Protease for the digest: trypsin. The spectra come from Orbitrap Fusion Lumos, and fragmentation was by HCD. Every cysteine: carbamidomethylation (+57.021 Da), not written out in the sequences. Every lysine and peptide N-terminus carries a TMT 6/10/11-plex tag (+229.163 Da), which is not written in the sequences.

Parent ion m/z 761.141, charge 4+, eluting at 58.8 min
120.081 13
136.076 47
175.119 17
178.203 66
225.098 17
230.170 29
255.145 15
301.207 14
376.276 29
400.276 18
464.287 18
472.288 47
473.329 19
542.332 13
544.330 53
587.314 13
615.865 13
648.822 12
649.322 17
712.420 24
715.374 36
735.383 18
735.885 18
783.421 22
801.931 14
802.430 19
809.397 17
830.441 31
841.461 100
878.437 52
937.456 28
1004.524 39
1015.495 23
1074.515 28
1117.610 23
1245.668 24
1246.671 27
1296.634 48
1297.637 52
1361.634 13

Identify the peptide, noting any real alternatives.
AVSGPAEYLQHSIVPTM(+15.99)HYQDSLPR (95%)

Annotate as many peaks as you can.
841.461: b7+; 544.330: b4+; 1297.637: y11-CH4SO+ isotope; 878.437: y7+; 1296.634: y11-CH4SO+; 472.288: y4+; 136.076: Imm-Y; 1004.524: b8+; 715.374: y6+; 230.170: whole tag; 1246.671: b10+ isotope; 712.420: b6+; 1245.668: b10+; 1015.495: y8+; 1117.610: b9+; 400.276: b2+; 735.383: b12++; 735.885: b12++ isotope; 175.119: y1+; 225.098: HS internal; 255.145: y2-NH3+; 301.207: b1+; 587.314: y5+

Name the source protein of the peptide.
Carnitine O-palmitoyltransferase 2, mitochondrial (Cpt2, P52825), residues 27 to 51.